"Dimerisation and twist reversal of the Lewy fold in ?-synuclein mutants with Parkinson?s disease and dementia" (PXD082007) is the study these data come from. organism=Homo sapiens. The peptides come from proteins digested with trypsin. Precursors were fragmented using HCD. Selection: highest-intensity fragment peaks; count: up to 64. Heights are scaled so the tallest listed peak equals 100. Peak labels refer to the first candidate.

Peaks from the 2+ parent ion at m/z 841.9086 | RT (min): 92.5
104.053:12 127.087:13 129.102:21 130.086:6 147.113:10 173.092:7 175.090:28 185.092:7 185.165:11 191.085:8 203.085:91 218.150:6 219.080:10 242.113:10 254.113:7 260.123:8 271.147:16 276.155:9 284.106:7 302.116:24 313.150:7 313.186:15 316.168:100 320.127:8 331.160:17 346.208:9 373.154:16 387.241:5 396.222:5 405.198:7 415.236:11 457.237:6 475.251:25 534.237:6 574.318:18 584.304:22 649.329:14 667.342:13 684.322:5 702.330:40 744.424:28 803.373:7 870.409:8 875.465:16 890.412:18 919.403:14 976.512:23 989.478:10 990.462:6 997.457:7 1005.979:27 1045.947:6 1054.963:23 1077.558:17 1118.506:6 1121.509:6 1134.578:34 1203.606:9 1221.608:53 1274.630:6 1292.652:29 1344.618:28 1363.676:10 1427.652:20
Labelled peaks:
- 147.113: y1
- 218.150: y2
- 346.208: y3
- 475.251: y4
- 574.318: y5
- 744.424: y7
- 875.465: y8
- 976.512: y9
- 1077.558: y10
- 1134.578: y11
- 1221.608: y12
- 1292.652: y13
- 1363.676: y14
- 219.080: b2
- 320.127: b3
- 129.102: y1-H2O
- 130.086: y1-NH3
- 457.237: y4-H2O
- 1203.606: y12-H2O
- 1274.630: y13-H2O
- 302.116: b3-H2O
- 373.154: b4-H2O
- 191.085: a2
- 242.113: STA-H2O internal
- 260.123: STA internal
- 331.160: STAA internal
- 104.053: imm. M
Assignment: MSTAASGTTMGLVEQAK
Conf.: 0.99
Precursor error: +0.7 ppm | Intensity explained: 41% | Bonds covered: 14 of 16 | Measured neutral mass: 1681.803 Da | Termini: one end was not made by the enzyme | Order taken from the database: M1-S2, G11-L12